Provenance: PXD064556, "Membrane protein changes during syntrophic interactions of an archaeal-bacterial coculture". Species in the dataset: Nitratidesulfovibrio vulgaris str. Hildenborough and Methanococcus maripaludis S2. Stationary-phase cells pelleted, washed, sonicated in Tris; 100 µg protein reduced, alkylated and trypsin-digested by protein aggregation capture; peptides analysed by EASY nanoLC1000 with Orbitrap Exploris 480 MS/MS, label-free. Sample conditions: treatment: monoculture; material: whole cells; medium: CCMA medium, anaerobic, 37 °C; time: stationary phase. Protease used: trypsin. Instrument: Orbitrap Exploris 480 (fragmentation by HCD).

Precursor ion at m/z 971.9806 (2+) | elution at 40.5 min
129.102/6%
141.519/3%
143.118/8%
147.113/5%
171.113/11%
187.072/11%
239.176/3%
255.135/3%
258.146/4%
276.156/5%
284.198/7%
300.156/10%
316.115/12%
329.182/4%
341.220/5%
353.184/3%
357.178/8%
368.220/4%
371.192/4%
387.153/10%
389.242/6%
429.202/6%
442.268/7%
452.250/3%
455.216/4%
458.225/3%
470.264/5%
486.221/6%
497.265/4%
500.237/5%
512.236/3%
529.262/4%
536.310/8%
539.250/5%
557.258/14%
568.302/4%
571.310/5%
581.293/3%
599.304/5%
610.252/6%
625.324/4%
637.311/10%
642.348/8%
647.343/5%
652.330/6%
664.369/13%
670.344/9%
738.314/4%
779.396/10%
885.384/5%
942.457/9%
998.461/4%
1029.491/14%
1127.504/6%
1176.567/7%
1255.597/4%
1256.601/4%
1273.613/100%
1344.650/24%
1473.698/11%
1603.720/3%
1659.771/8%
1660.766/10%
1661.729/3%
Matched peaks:
ion	m/z
y1-H2O	129.102
a2	143.118
y1	147.113
b2	171.113
internal GE	187.072
y2-H2O	258.146
y2	276.156
b3	284.198
internal IGE	300.156
internal GEE	316.115
b4	341.220
internal GEEA	387.153
y3	389.242
internal IGEE	429.202
a5	442.268
b5-H2O	452.250
b5	470.264
y4	536.310
a6	571.310
b6-H2O	581.293
b6	599.304
internal PFSYD	610.252
y10^2+	637.311
a7	642.348
y5-NH3	647.343
b7-H2O	652.330
y5	664.369
b7	670.344
internal PFSYDQ	738.314
y6	779.396
y7	942.457
y8	1029.491
y9	1176.567
y10-H2O	1255.597
y10-NH3	1256.601
y10	1273.613
y11	1344.650
y12	1473.698
y14	1659.771
y14 isotope	1660.766
Interpretation: GLIGEEAPFSYDQFLEK [0.99]
Modified residues: none
Monoisotopic mass: 1941.9360 Da
Share of listed intensity explained: 78%
Source protein: Small ribosomal subunit protein uS2 (rps2, Q6LZG2)
Protein positions: 181-197
Taxon: Methanococcus maripaludis
Precursor neutral mass: 1941.947 Da
Stretches of unproven order: G1-L2